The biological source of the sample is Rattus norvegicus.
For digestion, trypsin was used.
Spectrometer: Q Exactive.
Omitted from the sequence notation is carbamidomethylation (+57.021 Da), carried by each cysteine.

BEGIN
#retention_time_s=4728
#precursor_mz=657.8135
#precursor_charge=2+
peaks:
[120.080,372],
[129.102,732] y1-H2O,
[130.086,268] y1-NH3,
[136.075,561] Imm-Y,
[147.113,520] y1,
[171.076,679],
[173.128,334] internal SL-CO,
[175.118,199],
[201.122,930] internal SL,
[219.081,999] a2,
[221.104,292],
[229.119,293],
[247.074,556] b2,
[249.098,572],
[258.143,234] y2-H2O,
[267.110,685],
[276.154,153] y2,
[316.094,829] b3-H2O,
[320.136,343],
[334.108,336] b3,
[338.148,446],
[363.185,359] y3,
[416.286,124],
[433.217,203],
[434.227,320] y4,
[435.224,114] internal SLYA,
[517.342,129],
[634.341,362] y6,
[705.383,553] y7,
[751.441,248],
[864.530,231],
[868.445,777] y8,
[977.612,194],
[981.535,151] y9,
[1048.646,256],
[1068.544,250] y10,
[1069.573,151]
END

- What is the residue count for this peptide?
  It has 12 residues.

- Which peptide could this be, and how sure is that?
  DMSLYASLASEK 0.99

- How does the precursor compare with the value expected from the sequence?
  The error is -3.7 ppm relative to the theoretical m/z of 657.8159.

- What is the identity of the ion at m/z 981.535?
  It is y9 at m/z 981.535: the last 9 residues (LYASLASEK), charge 1+.

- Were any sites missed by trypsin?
  Missed sites: 0.